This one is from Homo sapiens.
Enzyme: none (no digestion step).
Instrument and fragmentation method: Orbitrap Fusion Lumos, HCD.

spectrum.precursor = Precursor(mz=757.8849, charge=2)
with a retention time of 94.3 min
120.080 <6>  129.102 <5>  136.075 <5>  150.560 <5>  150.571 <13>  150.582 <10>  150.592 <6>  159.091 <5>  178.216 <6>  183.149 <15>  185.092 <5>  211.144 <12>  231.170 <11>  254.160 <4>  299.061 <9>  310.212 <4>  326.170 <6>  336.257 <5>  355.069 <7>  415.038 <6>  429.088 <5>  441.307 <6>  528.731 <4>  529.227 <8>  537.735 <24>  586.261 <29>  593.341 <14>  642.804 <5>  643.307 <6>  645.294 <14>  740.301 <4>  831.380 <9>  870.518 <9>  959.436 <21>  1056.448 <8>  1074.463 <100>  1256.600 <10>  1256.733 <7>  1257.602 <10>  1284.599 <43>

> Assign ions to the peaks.
y2 (231.170) | y4 (441.307) | b2 (254.160) | b5 (645.294) | b6 (831.380) | b7 (959.436) | b8 (1074.463) | b8++ (537.735) | b9++ (586.261) | b10 (1284.599) | b10++ (642.804) | b8-H2O (1056.448) | b8-H2O++ (528.731) | a10 (1256.600) | int(PL-CO) (183.149) | int(PL) (211.144) | int(PLV) (310.212) | int(DPL) (326.170) | F immonium (120.080) | W immonium (159.091) | b10++ iso1 (643.307) | a10 iso1 (1257.602)

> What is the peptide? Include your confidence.
RPEFDWQDPLVL (99%)

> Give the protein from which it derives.
Glutaryl-CoA dehydrogenase, mitochondrial (GCDH, Q92947), residues 45 to 56.

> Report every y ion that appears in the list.
y2 and y4.